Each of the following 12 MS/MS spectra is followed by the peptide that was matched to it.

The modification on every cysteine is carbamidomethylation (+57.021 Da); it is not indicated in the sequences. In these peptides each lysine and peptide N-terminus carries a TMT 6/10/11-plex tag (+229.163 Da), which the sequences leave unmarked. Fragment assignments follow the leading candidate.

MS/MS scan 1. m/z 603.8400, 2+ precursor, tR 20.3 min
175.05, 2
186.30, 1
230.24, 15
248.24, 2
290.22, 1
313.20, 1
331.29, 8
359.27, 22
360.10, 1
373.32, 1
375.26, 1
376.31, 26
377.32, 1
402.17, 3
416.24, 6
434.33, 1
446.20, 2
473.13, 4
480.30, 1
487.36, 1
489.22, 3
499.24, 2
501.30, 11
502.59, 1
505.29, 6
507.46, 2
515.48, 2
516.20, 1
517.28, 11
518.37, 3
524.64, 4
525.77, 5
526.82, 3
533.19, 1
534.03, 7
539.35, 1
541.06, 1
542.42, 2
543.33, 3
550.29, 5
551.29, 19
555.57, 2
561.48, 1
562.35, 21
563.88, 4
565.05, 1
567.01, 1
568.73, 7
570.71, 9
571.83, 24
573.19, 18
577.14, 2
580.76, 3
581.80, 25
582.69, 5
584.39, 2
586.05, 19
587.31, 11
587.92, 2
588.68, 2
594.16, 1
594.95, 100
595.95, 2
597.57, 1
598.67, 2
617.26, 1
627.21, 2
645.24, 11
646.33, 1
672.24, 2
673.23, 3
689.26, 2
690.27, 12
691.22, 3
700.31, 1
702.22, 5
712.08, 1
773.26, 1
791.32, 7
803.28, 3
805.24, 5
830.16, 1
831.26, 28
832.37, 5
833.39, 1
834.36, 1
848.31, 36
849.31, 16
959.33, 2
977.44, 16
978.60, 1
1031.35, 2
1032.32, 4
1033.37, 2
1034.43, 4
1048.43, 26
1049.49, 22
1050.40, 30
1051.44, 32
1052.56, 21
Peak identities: 594.95 [precursor-H2O 2+], 848.31 [y6], 831.26 [b6], 376.31 [y1], 359.27 [b1 or y1-NH3], 562.35 [y3], 849.31 [y6 13C], 690.27 [y4], 645.24 [b4], 517.28 [b3], 331.29 [a1], 791.32 [y5], 416.24 [b2], 505.29 [y2], 702.22 [b5], 832.37 [b6 13C], 673.23 [y4-NH3], 518.37 [b3 13C], 489.22 [a3], 691.22 [y4 13C], 627.21 [b4-H2O], 672.24 [y4-H2O], 499.24 [b3-H2O], 646.33 [b4 13C], 377.32 [y1 13C]
ID: EGTQGEK
Chance of being right: 98%
Chemical formula: C45[13C]8H89N11[15N]2O18 | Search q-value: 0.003 | Precursor neutral mass: 1205.665 Da

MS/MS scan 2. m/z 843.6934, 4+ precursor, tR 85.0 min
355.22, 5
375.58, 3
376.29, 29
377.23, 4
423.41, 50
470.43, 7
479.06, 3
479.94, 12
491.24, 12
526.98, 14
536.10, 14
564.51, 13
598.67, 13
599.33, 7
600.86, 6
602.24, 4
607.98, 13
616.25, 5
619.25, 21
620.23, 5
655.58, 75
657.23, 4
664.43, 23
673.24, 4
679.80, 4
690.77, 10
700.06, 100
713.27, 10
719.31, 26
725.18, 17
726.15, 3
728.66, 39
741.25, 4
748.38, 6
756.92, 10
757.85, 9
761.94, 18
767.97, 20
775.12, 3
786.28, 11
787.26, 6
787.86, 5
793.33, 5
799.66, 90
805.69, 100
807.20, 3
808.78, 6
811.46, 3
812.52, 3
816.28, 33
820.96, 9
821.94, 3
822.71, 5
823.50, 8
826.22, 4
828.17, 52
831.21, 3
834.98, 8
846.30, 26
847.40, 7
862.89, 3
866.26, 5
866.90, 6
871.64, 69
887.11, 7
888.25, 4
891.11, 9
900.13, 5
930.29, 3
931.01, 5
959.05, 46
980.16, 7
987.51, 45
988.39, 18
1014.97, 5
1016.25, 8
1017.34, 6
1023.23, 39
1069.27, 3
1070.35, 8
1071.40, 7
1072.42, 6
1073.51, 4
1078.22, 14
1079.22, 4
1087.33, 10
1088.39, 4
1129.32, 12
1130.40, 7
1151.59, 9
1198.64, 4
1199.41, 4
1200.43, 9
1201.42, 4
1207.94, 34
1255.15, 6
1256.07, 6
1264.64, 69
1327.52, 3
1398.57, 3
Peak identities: 700.06 [b12 2+], 871.64 [b16 2+], 1264.64 [b23 2+], 423.41 [y5 2+], 959.05 [y15 2+], 987.51 [y16 2+], 1023.23 [y17 2+], 1207.94 [b22 2+ or y21 2+], 816.28 [y12 2+], 376.29 [y1], 664.43 [b11 2+], 619.25 [y3], 1078.22 [b20-H2O 2+], 564.51 [b9 2+], 607.98 [b10 2+], 491.24 [y2], 479.94 [y6 2+], 1087.33 [b20 2+], 756.92 [b14 2+], 891.11 [b17-H2O 2+], 820.96 [b15 2+], 748.38 [y4], 620.23 [y3 13C], 377.23 [y1 13C]
ID: SPQAQDTLGSLAGGQTGCTIQLLPEQDK
Chance of being right: 99%
Chemical formula: C137[13C]8H241N37[15N]2O50S | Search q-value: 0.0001 | Precursor neutral mass: 3370.744 Da

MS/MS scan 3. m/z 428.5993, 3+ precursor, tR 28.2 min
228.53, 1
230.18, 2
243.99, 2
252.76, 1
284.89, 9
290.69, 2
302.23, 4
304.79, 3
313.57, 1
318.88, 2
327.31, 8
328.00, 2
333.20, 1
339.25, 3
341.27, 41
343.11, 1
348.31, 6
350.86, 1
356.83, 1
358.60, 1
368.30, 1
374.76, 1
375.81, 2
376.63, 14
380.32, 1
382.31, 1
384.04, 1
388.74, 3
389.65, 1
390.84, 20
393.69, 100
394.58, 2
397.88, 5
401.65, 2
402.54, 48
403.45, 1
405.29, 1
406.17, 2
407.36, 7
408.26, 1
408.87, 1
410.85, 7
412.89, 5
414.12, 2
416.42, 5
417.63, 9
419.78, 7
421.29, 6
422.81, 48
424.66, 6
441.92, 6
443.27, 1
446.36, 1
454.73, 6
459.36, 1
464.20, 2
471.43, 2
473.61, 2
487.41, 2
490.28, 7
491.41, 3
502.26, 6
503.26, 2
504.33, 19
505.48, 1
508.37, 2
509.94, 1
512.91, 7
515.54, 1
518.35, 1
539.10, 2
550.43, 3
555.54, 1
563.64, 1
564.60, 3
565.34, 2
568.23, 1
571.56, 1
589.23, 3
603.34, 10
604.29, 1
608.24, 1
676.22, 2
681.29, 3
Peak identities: 422.81 [precursor-H2O 3+], 341.27 [b4 2+], 390.84 [b5 2+], 504.33 [y2], 376.63 [y1], 603.34 [y3], 284.89 [b3 2+], 604.29 [y3 13C], 505.48 [y2 13C]
ID: SHNIVQK
Chance of being right: 95%
Chemical formula: C51[13C]8H100N14[15N]2O15 | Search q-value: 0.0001 | Precursor neutral mass: 1282.776 Da

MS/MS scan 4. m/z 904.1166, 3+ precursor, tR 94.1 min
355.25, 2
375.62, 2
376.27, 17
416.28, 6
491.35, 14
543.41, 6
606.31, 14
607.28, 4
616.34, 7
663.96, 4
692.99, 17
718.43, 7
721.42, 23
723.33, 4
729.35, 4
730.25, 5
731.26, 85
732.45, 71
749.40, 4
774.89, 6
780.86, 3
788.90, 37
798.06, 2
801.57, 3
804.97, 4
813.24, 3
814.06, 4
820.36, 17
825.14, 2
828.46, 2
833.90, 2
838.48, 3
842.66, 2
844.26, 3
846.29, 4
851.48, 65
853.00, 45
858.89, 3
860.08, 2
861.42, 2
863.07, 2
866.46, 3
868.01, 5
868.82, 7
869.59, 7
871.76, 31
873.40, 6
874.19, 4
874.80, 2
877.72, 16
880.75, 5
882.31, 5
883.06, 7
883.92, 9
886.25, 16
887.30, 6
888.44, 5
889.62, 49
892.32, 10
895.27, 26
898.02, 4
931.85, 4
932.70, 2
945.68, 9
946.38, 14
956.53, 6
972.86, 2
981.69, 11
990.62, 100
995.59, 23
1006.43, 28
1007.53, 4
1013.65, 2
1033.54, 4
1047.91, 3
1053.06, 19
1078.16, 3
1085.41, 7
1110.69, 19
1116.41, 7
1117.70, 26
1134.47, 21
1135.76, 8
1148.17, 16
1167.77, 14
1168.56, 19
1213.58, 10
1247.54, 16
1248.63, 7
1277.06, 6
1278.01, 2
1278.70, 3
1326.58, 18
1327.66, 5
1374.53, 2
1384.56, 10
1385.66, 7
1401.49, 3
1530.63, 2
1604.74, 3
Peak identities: 990.62 [y14 2+], 731.26 [b5], 853.00 [b13 2+], 788.90 [b12 2+], 1006.43 [y6], 721.42 [y4], 995.59 [b15 2+], 1134.47 [y7], 1110.69 [b17 2+], 1053.06 [b16 2+], 1326.58 [b10], 692.99 [y9 2+], 376.27 [y1], 820.36 [y5], 1148.17 [y17 2+], 1247.54 [y8], 877.72 [y12 2+], 491.35 [y2], 606.31 [y3], 946.38 [b14 2+], 1167.77 [b18 2+], 1384.56 [y9], 1213.58 [b9], 1385.66 [y9 13C], 1248.63 [y8 13C], 616.34 [b4], 1085.41 [b8], 416.28 [b2], 956.53 [b7], 1327.66 [b10 13C], 749.40 [y10 2+], 1007.53 [y6 13C], 1047.91 [y15 2+], 828.46 [b6]
ID: ADAEDPQEQIHIQWVDDDK
Chance of being right: 99%
Chemical formula: C112[13C]8H182N28[15N]2O41 | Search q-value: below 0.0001 | Precursor neutral mass: 2709.328 Da

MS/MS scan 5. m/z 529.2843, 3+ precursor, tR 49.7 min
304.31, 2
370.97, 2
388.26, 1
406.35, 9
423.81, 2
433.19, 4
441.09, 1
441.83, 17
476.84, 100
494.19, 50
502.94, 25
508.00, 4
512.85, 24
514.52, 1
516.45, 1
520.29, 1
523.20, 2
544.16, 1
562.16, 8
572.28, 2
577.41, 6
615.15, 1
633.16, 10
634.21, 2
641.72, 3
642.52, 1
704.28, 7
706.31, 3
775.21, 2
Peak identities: 476.84 [b9 2+], 512.85 [b10 2+], 441.83 [b8 2+], 633.16 [y5], 406.35 [b7 2+], 562.16 [y4], 704.28 [y6], 577.41 [b11 2+], 508.00 [y10 2+], 433.19 [y3], 641.72 [b12 2+], 706.31 [b13 2+], 304.31 [y2], 775.21 [y7], 634.21 [y5 13C]
ID: AVATPAAAAAEEER
Chance of being right: 90%
Chemical formula: C64[13C]4H113N18[15N]O24 | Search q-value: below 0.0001 | Precursor neutral mass: 1584.831 Da

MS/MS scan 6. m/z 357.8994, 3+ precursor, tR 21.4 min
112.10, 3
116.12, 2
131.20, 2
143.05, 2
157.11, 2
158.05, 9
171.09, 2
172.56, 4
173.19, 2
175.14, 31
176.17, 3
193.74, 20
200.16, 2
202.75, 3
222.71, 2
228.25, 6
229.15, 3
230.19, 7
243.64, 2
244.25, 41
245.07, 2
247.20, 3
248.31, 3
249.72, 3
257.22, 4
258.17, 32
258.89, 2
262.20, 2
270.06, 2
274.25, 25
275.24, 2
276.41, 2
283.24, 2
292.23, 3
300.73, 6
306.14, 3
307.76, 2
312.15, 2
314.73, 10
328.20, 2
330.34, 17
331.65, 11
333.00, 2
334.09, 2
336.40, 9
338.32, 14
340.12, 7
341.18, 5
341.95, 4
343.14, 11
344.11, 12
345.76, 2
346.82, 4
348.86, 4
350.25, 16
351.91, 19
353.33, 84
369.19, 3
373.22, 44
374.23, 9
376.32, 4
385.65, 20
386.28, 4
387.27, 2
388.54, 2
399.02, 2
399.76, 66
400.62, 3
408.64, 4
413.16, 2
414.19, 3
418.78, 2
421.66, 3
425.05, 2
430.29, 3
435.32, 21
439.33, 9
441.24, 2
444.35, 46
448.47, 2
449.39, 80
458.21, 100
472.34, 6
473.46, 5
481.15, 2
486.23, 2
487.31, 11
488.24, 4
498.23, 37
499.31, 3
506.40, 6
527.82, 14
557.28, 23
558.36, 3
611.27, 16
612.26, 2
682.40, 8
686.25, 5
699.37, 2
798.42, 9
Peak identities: 449.39 [b6 2+], 399.76 [b5 2+], 444.35 [y4], 373.22 [y3], 258.17 [b2 2+], 175.14 [y1], 274.25 [y2], 557.28 [y5], 193.74 [b1 2+], 351.91 [precursor-H2O 3+], 350.25 [b4 2+], 344.11 [y6 2+], 487.31 [a2], 314.73 [b3 2+], 798.42 [b5], 374.23 [y3 13C], 158.05 [y1-NH3], 386.28 [b1], 257.22 [y2-NH3], 558.36 [y5 13C], 222.71 [y4 2+], 699.37 [b4]
ID: RELAVVR
Chance of being right: 99%
Chemical formula: C44[13C]4H87N14[15N]O12 | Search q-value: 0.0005 | Precursor neutral mass: 1070.676 Da

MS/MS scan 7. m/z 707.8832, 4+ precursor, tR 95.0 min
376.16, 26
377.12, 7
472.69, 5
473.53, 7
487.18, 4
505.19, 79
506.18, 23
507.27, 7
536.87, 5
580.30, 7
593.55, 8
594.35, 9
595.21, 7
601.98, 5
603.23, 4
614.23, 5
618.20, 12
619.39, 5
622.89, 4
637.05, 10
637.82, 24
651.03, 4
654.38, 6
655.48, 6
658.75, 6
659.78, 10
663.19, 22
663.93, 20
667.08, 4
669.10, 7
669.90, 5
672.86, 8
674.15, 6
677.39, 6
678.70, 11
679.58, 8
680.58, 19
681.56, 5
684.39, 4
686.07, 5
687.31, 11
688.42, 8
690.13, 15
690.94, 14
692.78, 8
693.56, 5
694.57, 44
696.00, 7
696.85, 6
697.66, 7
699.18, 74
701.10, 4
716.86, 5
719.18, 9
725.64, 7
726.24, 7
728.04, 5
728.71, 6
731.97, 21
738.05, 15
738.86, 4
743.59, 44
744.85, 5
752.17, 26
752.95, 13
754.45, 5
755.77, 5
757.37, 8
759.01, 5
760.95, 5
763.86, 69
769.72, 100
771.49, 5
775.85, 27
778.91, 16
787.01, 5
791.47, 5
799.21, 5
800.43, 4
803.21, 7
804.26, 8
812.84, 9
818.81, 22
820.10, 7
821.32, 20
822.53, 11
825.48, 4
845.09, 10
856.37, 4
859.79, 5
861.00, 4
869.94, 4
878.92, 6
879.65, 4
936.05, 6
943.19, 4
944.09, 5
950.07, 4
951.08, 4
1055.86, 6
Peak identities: 505.19 [y2], 699.18 [b4-H2O], 743.59 [b11-H2O 2+], 376.16 [y1], 752.17 [b11 2+], 506.18 [y2 13C], 663.19 [y10 2+], 778.91 [y12 2+], 618.20 [y3], 678.70 [b10-H2O 2+], 377.12 [y1 13C], 619.39 [y3 13C]
ID: DQMLQVQNSTEPDPLLATLEK
Chance of being right: 99%
Chemical formula: C117[13C]8H208N28[15N]2O41S | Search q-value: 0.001 | Precursor neutral mass: 2827.504 Da

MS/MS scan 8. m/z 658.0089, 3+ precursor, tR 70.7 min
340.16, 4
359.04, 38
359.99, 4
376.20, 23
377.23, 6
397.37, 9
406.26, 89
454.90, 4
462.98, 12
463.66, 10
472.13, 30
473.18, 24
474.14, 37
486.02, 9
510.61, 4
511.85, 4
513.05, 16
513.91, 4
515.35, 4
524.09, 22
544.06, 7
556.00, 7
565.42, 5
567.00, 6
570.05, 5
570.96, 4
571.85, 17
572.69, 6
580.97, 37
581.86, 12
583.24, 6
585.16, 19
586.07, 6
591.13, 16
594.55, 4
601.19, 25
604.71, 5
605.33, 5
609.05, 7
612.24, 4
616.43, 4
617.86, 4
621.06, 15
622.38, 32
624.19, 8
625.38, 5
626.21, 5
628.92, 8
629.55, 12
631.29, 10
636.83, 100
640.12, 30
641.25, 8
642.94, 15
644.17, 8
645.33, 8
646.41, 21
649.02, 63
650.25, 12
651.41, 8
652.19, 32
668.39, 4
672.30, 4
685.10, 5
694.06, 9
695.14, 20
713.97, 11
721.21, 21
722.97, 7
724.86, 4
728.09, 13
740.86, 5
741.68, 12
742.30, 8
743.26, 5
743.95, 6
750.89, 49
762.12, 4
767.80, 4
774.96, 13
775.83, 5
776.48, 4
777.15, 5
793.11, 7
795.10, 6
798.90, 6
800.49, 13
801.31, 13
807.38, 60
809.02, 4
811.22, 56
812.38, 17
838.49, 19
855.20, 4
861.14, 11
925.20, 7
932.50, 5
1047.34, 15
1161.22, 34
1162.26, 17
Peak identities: 406.26 [y7 2+], 649.02 [b3], 807.38 [b11 2+], 811.22 [y7], 750.89 [b10 2+], 359.04 [y3], 580.97 [b7 2+], 1161.22 [b7], 652.19 [precursor-H2O 3+], 472.13 [y4], 585.16 [y5], 1162.26 [b7 13C], 812.38 [y7 13C], 1047.34 [b6], 741.68 [b10-H2O 2+], 462.98 [y8 2+], 629.55 [b8 2+], 861.14 [b5], 694.06 [b9 2+], 486.02 [b2], 586.07 [y5 13C], 359.99 [y3 13C]
ID: QQYPDWNPEILPSR
Chance of being right: 99%
Chemical formula: C87[13C]4H135N22[15N]O26 | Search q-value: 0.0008 | Precursor neutral mass: 1971.005 Da

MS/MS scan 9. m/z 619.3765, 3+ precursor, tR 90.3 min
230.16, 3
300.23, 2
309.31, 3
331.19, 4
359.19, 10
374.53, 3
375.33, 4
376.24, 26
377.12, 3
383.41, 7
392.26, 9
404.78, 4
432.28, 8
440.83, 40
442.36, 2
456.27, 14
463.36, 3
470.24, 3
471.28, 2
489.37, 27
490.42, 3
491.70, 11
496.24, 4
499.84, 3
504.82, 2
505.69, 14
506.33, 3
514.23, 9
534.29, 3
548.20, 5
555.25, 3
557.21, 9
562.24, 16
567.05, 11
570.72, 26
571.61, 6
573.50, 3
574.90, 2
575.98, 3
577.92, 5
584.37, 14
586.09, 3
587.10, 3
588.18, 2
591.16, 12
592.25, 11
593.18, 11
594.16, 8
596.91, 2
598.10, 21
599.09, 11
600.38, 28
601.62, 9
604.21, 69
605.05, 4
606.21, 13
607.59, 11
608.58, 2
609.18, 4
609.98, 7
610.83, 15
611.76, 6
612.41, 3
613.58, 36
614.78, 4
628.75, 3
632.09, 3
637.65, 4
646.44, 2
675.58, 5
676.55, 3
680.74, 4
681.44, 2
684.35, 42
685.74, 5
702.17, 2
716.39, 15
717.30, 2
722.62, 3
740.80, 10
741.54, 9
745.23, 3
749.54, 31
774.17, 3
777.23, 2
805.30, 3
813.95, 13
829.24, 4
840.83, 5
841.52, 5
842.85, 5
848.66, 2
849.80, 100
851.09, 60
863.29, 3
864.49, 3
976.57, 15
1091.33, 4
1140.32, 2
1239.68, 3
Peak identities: 684.35 [b9 2+], 440.83 [b5 2+], 613.58 [precursor-H2O 3+], 749.54 [y10 2+], 600.38 [y3-NH3], 489.37 [y2], 376.24 [y1], 570.72 [b7 2+], 562.24 [b7-NH3 2+ or b7-H2O 2+], 976.57 [y6], 716.39 [y4], 505.69 [b6-NH3 2+ or b6-H2O 2+], 591.16 [b3-H2O], 359.19 [b1], 514.23 [b6 2+], 496.24 [b2], 609.18 [b3], 331.19 [a1], 377.12 [y1 13C], 1239.68 [b8], 490.42 [y2 13C], 717.30 [y4 13C]
ID: EHLRDFLVQIK
Chance of being right: 99%
Chemical formula: C80[13C]8H144N20[15N]2O21 | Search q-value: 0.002 | Precursor neutral mass: 1855.108 Da

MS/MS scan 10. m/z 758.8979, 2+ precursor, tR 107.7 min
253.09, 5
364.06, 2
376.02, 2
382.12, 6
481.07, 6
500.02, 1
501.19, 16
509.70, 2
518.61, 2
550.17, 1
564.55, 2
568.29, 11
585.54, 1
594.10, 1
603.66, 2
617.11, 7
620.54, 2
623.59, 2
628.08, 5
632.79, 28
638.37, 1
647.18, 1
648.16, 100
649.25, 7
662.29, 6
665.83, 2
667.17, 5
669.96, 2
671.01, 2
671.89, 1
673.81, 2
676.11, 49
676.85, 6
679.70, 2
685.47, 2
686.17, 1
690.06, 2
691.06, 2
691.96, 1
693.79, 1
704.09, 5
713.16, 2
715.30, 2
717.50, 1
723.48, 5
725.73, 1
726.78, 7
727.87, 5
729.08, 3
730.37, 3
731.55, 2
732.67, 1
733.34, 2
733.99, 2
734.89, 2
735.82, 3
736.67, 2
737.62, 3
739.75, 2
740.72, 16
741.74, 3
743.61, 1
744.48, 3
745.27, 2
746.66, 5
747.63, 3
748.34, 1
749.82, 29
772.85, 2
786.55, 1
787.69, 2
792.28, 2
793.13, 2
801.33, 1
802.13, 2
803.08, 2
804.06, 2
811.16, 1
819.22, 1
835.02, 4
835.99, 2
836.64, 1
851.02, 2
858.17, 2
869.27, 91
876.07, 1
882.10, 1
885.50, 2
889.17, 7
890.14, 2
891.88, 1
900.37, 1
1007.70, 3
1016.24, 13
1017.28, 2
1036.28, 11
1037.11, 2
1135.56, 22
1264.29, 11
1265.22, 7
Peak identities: 648.16 [b4], 869.27 [y8], 749.82 [precursor-H2O 2+], 1135.56 [b9], 501.19 [b3], 1016.24 [y9], 1036.28 [b8], 1264.29 [b10], 649.25 [b4 13C], 889.17 [b7], 1265.22 [b10 13C], 382.12 [y3], 481.07 [y4], 628.08 [y5], 253.09 [y2], 364.06 [y3-H2O], 715.30 [y6], 890.14 [b7 13C], 1037.11 [b8 13C], 1017.28 [y9 13C]
ID: TGLFPGSFVESF
Chance of being right: 99%
Chemical formula: C70[13C]4H106N13[15N]O20 | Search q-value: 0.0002 | Precursor neutral mass: 1515.781 Da

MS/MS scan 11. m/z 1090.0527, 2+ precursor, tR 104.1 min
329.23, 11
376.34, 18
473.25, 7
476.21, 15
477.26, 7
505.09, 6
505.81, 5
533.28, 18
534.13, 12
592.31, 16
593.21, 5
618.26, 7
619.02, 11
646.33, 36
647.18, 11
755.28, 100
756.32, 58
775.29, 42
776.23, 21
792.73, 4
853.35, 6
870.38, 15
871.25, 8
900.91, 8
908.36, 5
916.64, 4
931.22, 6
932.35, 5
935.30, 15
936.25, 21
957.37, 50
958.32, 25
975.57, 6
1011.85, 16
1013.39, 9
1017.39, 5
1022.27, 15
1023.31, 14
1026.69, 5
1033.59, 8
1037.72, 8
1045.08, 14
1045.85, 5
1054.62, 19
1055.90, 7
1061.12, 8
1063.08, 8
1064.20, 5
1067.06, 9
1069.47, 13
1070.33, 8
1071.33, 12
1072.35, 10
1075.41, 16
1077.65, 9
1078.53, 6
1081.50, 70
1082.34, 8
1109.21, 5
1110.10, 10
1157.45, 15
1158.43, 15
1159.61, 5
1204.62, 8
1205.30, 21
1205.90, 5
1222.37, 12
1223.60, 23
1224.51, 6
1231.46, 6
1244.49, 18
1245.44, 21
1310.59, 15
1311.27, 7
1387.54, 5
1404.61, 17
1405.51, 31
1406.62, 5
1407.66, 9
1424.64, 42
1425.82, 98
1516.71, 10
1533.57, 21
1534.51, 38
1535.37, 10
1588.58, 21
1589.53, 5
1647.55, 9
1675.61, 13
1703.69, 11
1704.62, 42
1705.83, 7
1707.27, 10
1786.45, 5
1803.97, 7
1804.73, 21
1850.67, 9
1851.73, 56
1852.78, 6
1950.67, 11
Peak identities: 755.28 [y4], 756.32 [y4 13C], 957.37 [y6], 775.29 [b5], 1424.64 [b11], 646.33 [b4], 958.32 [y6 13C], 1533.57 [y11], 776.23 [b5 13C], 376.34 [y1], 533.28 [b3], 1244.49 [y9], 1404.61 [y10], 592.31 [y3], 870.38 [y5], 476.21 [b2], 1157.45 [y8], 935.30 [b6], 1703.69 [y13], 647.18 [b4 13C], 329.23 [b1], 1850.67 [y14], 871.25 [y5 13C], 1204.62 [b9-H2O], 618.26 [a4], 853.35 [y5-NH3], 1387.54 [y10-NH3], 593.21 [y3 13C]
ID: VFGIECSSISDYSEK
Chance of being right: 99%
Chemical formula: C90[13C]8H153N19[15N]2O32S | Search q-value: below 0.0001 | Precursor neutral mass: 2178.091 Da

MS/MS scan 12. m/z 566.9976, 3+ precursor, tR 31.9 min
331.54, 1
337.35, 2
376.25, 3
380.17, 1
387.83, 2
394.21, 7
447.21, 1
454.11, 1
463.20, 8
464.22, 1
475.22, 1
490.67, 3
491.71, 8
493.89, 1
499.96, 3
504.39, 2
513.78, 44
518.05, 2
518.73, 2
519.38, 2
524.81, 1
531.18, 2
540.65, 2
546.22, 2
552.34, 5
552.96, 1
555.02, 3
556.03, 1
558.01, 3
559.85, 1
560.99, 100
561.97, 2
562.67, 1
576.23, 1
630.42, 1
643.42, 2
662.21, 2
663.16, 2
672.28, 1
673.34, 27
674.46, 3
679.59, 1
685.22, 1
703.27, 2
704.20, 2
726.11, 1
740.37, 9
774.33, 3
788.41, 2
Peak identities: 560.99 [precursor-H2O 3+], 513.78 [b8 2+], 673.34 [y4], 463.20 [b7 2+], 499.96 [y7 2+], 774.33 [y5], 376.25 [y1], 674.46 [y4 13C], 531.18 [b3]
ID: TAEGLSHTPTVK
Chance of being right: 99%
Chemical formula: C69[13C]8H129N17[15N]2O23 | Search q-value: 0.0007 | Precursor neutral mass: 1697.971 Da

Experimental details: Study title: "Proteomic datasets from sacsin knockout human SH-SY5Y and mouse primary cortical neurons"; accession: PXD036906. The origin of the sample is Mus musculus. Peptides were generated by digestion with trypsin. MS/MS fragmentation: CID. Low-resolution MS/MS; allow 0.5 m/z on fragment masses.